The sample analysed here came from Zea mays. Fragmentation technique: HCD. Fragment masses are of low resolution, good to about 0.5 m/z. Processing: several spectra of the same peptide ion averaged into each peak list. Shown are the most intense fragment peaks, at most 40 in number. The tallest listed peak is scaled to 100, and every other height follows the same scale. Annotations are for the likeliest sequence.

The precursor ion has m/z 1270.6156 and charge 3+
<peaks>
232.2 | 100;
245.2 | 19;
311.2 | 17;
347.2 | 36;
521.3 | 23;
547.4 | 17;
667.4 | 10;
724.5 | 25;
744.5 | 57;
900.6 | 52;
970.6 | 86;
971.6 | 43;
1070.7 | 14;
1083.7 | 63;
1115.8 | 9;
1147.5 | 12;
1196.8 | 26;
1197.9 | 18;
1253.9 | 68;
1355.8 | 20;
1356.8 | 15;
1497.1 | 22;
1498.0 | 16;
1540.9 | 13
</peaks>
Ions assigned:
- 232.2: y2 +GR
- 347.2: y3 +N(deam)
- 547.4: y5 +SI
- 970.6: y10
- 1083.7: y11 +I
- 1196.8: y12 +I
- 1253.9: y13 +G
- 1497.1: y29^2
- 245.2: b2 +ED
- 521.3: b4-H2O
- 971.6: y10 isotope
- 1197.9: y12 isotope
Peptide call: EDMYMM(ox)SIAPEN(deam)APSKPEYLEIGIIAGVPVSIN(deam)GR (confidence 50%); or EDMYM(ox)MSIAPEN(deam)APSKPEYLEIGIIAGVPVSIN(deam)GR (confidence 35%); or something else (confidence 15%)
The fragments leave the site open.